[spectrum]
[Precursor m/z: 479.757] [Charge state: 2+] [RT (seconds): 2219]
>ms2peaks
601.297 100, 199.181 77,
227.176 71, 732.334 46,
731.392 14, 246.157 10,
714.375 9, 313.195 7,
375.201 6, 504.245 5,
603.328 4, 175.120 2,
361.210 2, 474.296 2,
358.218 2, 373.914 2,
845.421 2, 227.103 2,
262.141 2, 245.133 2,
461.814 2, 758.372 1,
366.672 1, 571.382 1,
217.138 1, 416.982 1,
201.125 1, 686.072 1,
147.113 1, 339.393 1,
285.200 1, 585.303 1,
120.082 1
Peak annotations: y1 175.120 | y2 246.157 | y3 375.201 | y4 504.245 | y5 601.297 | y6 732.334 | y6(2+) 366.672 | y7 845.421 | b2 227.176 | b3 358.218 | a2 199.181 | internal-LM-CO 217.138 | internal-PE 227.103 | internal-LM 245.133
First choice: LLMPEEAR
P(correct): 99%
Theoretical neutral mass: 957.4954 Da
Share of listed intensity explained: 86%
Neutral mass: 957.499 Da

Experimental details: The sample material stems from Homo sapiens. Fragment ions were generated by HCD.